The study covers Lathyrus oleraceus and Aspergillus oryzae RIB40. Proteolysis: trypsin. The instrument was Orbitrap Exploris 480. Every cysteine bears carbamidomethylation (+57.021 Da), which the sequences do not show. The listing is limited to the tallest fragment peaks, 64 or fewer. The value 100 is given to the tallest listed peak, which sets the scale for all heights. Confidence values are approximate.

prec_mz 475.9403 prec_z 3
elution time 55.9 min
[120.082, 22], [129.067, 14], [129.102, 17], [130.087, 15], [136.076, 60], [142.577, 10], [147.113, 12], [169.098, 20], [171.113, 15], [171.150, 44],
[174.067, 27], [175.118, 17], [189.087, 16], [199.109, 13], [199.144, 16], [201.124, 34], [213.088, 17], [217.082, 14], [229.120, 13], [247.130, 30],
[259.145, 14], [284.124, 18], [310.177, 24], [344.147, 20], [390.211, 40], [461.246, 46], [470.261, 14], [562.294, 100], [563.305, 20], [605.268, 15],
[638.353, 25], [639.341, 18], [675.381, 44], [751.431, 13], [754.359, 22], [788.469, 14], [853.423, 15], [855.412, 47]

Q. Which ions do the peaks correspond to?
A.
ion	m/z
y6	562.294
y5	461.246
a2	171.150
y7	675.381
y4	390.211
b7	638.353
internal DPA	284.124
y1	175.118
b2	199.144
y8	788.469
b5	470.261
b8	751.431

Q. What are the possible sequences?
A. VVGVDPALITASGAR
Est. probability: 99%

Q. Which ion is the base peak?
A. It is y6 at m/z 562.294: the last 6 residues (TASGAR), charge 1+.

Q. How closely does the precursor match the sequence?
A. The m/z calculates to 475.9402, so the error is +0.2 ppm.

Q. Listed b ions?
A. b2, b5, b7 and b8.